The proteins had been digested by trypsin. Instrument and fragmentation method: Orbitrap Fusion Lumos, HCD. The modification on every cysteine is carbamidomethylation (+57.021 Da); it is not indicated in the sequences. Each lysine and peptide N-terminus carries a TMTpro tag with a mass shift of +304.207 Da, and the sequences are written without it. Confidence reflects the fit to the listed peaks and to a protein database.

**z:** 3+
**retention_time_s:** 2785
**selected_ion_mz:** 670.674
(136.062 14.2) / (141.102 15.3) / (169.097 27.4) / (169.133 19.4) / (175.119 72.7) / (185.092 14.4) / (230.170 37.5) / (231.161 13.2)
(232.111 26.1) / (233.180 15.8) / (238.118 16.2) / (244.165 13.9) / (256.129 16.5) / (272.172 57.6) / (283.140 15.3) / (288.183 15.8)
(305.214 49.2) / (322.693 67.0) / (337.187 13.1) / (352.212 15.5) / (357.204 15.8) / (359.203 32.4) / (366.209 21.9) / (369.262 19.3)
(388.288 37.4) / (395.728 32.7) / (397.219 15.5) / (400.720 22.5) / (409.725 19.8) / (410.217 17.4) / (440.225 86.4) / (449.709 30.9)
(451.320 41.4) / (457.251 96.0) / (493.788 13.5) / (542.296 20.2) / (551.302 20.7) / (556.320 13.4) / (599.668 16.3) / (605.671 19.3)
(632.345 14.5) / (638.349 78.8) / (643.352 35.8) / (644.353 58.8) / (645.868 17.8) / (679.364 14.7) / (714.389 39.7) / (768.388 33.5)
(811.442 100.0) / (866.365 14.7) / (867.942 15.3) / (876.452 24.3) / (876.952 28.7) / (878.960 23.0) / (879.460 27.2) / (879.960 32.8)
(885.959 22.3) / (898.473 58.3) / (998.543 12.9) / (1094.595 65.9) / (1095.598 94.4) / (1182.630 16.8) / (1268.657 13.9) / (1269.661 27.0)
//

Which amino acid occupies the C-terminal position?
Arginine [R].

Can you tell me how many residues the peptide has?
16 residues long.

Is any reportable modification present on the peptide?
Yes, the peptide carries phosphorylation on S3.

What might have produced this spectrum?
RNS[Phospho]SSPVSPASVPGQR [95%]

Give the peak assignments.
175.119 -> y1 | 457.251 -> y4 | 556.320 -> y5 | 643.352 -> y6 | 714.389 -> y7 | 811.442 -> y8 | 898.473 -> y9 | 1094.595 -> y11 | 1268.657 -> y13 | 231.161 -> b1++ | 288.183 -> b2++ | 440.225 -> y4-NH3 | 397.219 -> y8-H2O++ | 322.693 -> b3-H3PO4++ | 366.209 -> b4-H3PO4++ | 409.725 -> b5-H3PO4++ | 449.709 -> b5-H2O++ | 551.302 -> b8-H3PO4++ | 141.102 -> internal PA-CO | 169.097 -> internal PA | 185.092 -> internal SP | 238.118 -> internal SPA-H2O | 256.129 -> internal SPA | 283.140 -> internal PGQ | 305.214 -> tag ion